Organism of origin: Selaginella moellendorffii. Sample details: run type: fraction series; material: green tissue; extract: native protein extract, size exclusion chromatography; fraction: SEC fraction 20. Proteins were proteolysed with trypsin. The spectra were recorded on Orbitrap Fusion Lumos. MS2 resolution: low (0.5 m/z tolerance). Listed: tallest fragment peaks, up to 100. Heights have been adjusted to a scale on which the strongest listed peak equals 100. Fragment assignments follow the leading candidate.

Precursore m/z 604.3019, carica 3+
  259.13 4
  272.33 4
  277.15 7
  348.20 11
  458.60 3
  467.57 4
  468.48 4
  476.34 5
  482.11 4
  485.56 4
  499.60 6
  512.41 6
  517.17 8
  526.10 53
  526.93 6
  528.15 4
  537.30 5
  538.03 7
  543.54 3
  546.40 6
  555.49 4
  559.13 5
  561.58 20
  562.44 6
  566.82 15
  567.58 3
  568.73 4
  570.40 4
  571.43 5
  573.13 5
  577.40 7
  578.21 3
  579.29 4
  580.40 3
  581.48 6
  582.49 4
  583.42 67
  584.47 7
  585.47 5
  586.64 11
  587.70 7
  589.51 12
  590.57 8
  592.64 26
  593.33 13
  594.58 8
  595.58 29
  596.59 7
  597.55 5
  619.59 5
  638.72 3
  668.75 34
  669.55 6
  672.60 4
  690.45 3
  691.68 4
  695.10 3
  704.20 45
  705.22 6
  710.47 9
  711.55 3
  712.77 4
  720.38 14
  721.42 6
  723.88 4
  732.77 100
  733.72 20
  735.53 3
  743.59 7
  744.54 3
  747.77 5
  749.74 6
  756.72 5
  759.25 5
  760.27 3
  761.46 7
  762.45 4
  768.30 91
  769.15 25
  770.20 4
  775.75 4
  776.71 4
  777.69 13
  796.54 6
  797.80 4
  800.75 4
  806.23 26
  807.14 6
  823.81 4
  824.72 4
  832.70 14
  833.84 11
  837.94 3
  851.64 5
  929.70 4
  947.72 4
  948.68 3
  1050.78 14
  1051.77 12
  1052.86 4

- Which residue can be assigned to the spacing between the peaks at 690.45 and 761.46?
  The difference is 71.01, which corresponds to alanine (A), residue mass 71.04.

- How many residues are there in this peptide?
  Peptide length = 17 residues.

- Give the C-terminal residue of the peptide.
  Lysine, i.e. K.

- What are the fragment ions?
  m/z 710.47: y6
m/z 1050.78: y9
m/z 526.10: y9²⁺
m/z 561.58: y10²⁺
m/z 668.75: y12²⁺
m/z 704.20: y13²⁺
m/z 732.77: y14²⁺
m/z 768.30: y15²⁺
m/z 832.70: y16²⁺
m/z 277.15: b2
m/z 348.20: b3
m/z 476.34: b5
m/z 589.51: b6
m/z 690.45: b7
m/z 761.46: b8
m/z 711.55: y6 13C
m/z 762.45: b8 13C
m/z 1051.77: y9 13C

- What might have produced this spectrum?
  1) M[Oxidation]EAGALTAPGWIQNAHK	99%

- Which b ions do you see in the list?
  b2, b3, b5, b6, b7 and b8.

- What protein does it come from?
  Cupin type-1 domain-containing protein (SELMODRAFT_159799, D8SZZ4), residues 276 to 292.

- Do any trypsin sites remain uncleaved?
  None were missed.